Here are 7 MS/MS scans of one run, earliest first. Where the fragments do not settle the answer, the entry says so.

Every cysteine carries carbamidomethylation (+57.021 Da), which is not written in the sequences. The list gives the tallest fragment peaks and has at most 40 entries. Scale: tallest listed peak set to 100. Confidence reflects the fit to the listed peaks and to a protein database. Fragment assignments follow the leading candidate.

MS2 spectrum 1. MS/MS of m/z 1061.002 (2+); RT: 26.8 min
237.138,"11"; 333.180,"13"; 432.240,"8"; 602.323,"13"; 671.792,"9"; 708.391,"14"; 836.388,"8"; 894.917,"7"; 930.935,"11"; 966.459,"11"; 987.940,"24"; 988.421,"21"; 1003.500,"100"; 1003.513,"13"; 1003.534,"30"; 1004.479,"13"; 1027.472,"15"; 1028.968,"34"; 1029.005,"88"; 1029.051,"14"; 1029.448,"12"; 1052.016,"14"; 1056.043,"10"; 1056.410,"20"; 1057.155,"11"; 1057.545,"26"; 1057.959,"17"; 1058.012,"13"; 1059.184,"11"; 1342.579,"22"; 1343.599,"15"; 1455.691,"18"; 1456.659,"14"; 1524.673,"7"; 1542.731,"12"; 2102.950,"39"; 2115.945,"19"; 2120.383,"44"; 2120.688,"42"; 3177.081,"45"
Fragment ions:
333.180 y3
432.240 y4
237.138 b2
708.391 b6
966.459 b8
1342.579 b11
671.792 b11 2+
1455.691 b12
894.917 b15 2+
987.940 b17 2+
602.323 y6-CH4SO
1524.673 b13-H2O
Candidates:
1. VHTVRDEECSELSM(ox)VADK - 90%
Intensity explained: 18%; Measured neutral mass: 2119.989 Da

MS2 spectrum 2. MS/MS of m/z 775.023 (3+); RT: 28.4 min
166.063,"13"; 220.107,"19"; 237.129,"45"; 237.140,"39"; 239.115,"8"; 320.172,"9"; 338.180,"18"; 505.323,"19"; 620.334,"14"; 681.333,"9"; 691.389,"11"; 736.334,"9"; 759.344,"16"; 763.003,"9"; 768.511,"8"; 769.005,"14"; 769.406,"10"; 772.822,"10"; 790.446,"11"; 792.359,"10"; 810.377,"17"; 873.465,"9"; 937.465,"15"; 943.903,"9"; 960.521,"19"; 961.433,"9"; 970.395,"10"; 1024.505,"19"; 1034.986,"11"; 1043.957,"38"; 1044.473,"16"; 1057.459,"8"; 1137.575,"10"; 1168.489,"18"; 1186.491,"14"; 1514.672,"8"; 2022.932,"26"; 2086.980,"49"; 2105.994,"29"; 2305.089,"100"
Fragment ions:
620.334 y5
790.446 y7
937.465 y8
1024.505 y9
1137.575 y10
943.903 y16 2+
1043.957 y18 2+
338.180 b3
681.333 b6
810.377 b7
970.395 b8
1186.491 b10
2022.932 y18-CH4SO
320.172 b3-H2O
792.359 b7-H2O
769.005 parent-H2O 3+
Candidates:
1. VHTVDEECSELSM(ox)VADKTEK - 99%
Intensity explained: 33%; From protein: Major urinary protein 7 (Mup7, L7MUC7); Residues: 74-93; Organism: Mus musculus; Measured neutral mass: 2322.047 Da

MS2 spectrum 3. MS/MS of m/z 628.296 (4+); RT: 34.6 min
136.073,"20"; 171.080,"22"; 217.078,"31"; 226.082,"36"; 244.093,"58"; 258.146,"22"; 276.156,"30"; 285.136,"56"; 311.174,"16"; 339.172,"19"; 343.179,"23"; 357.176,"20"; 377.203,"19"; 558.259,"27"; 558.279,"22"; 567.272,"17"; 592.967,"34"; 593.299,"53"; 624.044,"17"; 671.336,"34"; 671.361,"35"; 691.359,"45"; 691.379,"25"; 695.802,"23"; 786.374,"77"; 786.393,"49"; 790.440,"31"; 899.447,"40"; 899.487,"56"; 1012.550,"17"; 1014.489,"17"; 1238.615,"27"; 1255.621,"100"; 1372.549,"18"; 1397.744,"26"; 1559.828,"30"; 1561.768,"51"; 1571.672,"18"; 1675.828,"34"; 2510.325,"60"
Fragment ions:
276.156 y2
377.203 y3
691.359 y6
790.440 y7
899.447 y15 2+
285.136 b2
258.146 y2-H2O
624.044 parent-NH3 4+
1255.621 parent 2+
Candidates:
1. FHTVIDEECSEIFLVADKTEK - 80%
Measured neutral mass: 2509.155 Da

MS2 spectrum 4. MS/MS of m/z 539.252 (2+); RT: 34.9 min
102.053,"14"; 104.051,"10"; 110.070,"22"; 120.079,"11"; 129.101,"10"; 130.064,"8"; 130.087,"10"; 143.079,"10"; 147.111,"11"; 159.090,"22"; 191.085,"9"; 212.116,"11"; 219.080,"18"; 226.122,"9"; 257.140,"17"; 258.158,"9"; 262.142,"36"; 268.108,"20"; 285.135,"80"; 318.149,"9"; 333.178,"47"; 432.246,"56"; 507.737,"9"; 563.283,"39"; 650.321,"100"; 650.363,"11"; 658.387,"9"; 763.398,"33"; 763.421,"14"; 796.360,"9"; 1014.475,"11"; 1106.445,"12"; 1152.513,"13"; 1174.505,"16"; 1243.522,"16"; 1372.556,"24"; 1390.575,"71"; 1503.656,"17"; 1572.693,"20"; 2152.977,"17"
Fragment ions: none made
Candidates: unassigned
Measured neutral mass: 1076.489 Da

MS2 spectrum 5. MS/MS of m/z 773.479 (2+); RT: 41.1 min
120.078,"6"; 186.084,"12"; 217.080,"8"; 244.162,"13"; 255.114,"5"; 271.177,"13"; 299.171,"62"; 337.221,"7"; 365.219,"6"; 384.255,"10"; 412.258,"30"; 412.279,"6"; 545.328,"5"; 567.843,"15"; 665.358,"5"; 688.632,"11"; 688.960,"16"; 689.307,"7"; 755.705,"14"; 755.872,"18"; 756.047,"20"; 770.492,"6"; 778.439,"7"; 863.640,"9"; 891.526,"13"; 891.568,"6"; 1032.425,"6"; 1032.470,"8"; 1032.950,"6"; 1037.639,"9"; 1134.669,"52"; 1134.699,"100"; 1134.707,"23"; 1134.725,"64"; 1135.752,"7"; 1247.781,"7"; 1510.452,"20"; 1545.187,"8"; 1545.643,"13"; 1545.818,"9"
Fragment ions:
244.162 y2
770.492 y7
1037.639 y10
1134.699 y11
567.843 y11 2+
1247.781 y12
186.084 b2
299.171 b3
412.258 b4
271.177 a3
365.219 internal IPGP
Candidates:
1. ANIIPGPITAQLLPK - 90%
Intensity explained: 41%; From protein: Submaxillary gland androgen-regulated protein 2, isoform alpha (Smr2, O09133); Residues: 123-137; Organism: Mus musculus; Measured neutral mass: 1544.943 Da

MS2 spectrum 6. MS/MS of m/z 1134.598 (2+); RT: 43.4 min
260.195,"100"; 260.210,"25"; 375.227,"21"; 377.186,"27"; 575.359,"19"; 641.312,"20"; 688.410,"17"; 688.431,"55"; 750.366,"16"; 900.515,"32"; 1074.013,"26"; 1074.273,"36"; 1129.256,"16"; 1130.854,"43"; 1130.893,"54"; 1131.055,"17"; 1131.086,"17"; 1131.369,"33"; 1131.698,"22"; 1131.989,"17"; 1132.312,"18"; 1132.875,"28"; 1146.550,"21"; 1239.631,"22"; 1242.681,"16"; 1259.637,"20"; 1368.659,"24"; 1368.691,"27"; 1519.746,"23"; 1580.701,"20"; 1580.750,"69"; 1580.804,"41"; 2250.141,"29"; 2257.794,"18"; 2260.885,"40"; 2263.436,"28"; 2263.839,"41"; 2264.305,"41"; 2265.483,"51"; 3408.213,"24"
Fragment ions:
260.195 y2
375.227 y3
688.431 y6
900.515 y8
1242.681 y11
377.186 b3
750.366 b6
1239.631 b10
1368.659 b11
1580.750 b13
Candidates:
1. TFQLMELYGREPDLSLDIK - 90%
Intensity explained: 31%; From protein: Major urinary protein 3 (Mup3, P04939); Residues: 135-153; Organism: Mus musculus; Measured neutral mass: 2267.181 Da

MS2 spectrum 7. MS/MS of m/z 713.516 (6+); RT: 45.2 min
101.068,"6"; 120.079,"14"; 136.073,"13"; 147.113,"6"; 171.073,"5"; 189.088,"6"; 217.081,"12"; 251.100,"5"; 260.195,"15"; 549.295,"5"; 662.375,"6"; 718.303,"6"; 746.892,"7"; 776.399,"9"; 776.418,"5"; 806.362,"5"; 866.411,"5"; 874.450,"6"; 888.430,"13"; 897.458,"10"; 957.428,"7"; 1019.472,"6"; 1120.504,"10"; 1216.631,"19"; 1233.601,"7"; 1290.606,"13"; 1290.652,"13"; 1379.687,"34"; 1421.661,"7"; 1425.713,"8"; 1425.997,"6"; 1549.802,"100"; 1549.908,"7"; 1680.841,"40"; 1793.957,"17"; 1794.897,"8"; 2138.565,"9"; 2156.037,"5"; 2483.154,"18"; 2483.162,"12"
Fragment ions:
147.113 y1
260.195 y2
549.295 y5
662.375 y6
874.450 y8
1216.631 y11
1379.687 y12
746.892 y13 2+
1549.802 y14
1680.841 y15
897.458 y16 2+
1421.661 y25 2+
217.081 b2
2483.154 b21
189.088 a2
120.079 imm F
136.073 imm Y
Candidates:
1. TDYDNFLMAHLINEKDGETFQLMGLYGREPDLSSDIK - 90%
Intensity explained: 63%; Measured neutral mass: 4275.052 Da

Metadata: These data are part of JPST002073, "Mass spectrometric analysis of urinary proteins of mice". Organism of origin: Mus musculus. Mouse urinary proteins analysed by semiquantitative LC-MS/MS on a TripleTOF 5600. Experimental condition: material: urine. The digesting enzyme was trypsin. Source instrument: TripleTOF 5600.